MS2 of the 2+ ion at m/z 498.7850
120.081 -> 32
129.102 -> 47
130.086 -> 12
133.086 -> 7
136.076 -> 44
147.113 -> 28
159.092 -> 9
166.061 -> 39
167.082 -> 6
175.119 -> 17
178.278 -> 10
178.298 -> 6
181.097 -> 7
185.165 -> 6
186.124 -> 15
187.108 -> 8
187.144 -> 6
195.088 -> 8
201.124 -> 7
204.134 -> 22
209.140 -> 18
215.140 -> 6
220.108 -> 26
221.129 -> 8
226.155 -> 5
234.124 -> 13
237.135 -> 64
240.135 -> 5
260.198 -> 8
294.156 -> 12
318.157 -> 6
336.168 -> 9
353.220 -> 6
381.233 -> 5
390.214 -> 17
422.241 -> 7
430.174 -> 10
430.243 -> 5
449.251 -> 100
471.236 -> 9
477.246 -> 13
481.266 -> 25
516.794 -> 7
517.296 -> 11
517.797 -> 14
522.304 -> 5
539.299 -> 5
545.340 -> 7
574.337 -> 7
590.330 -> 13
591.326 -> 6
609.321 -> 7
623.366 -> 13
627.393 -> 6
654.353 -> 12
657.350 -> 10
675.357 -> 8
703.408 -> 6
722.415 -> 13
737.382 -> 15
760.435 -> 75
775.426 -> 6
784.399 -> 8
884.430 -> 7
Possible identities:
* VHGILSWGK | almost certain
Chemical formula: C47H73N13O11; Calculated mass: 995.5553 Da; Precursor mass error: +0.2 ppm; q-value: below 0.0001; Protein match: 1700074P13Rik protein (Prss59, Q9D9G7); Organism: Mus musculus; Measured neutral mass: 995.555 Da
Interpreted peaks:
| m/z | ion |
|---|---|
| 449.251 | y8++ |
| 760.435 | y7 |
| 237.135 | b2 |
| 129.102 | y1-H2O |
| 147.113 | y1 |
| 204.134 | y2 |
| 209.140 | a2 |
| 390.214 | y3 |
| 186.124 | y2-H2O |
| 477.246 | y4 |
| 590.330 | y5 |
| 130.086 | y1-NH3 |
| 294.156 | b3 |
| 159.092 | immonium W |
| 187.108 | y2-NH3 |
| 195.088 | int HG |
| 201.124 | int LS |
| 775.426 | b7-H2O |
| 703.408 | y6 |

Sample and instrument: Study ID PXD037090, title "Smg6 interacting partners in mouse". This sample is of Mus musculus origin. Experimental condition: material: chromatoid body from testis; genotype: control (Smg6 floxed, Ngn3-Cre negative); extract: DDX4 immunoprecipitation (chromatoid body isolation). Protease: trypsin. Instrument = LTQ Orbitrap Elite; fragmentation = HCD.